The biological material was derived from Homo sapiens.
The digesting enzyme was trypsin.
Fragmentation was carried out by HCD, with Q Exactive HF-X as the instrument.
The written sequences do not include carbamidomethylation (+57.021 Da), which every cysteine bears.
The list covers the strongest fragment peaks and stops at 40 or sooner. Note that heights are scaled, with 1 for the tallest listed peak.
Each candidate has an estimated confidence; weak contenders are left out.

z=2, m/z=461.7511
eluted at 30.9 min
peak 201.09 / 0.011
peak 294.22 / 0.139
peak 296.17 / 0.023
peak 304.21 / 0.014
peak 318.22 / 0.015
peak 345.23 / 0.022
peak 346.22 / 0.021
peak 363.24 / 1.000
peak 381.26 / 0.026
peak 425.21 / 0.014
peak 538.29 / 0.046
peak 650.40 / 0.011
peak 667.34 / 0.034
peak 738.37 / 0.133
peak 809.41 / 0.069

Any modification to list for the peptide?
Yes, the peptide has a heavy SILAC label on R8.

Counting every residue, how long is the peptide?
8 amino acid residues.

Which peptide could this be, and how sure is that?
#1 LAAELEDR[Label:13C(6)] | 0.99

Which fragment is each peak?
296.17 y2 | 425.21 y3 | 538.29 y4 | 667.34 y5 | 738.37 y6 | 809.41 y7

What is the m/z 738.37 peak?
For m/z 738.37, the assignment is y6: the last 6 residues (AELEDR), charge 1+.

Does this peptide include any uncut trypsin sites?
No.

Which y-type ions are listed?
y2, y3, y4, y5, y6 and y7.